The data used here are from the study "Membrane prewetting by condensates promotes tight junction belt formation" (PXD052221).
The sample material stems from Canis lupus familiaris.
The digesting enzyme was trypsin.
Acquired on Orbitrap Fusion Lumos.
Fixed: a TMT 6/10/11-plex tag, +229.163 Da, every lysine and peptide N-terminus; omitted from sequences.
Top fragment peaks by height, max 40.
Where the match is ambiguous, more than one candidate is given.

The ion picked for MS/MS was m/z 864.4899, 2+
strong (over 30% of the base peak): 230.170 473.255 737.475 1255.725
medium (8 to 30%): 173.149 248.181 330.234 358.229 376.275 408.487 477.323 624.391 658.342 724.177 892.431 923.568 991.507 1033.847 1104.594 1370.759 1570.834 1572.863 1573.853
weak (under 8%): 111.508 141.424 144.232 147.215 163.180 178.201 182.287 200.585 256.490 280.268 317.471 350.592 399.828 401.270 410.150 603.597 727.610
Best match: QDGQFSVLFTK
Estimated confidence: confident
Mods: only the fixed ones | Formula: C74[13C]8H128N16[15N]2O22 | Calculated monoisotopic mass: 1726.9660 Da | Precursor mass error: -0.4 ppm | Cleavages seen: 9 of 10 | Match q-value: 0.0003 | Neutral mass: 1726.965 Da | Residues whose order the peaks leave open: G3-Q4
Peak identities: 376.275 is y1+ | 477.323 is y2+ | 624.391 is y3+ | 737.475 is y4+ | 923.568 is y6+ | 1255.725 is y9+ | 1370.759 is y10+ | 358.229 is b1+ | 473.255 is b2+ | 658.342 is b4+ | 892.431 is b6+ | 991.507 is b7+ | 1104.594 is b8+ | 330.234 is a1+ | 230.170 is intact tag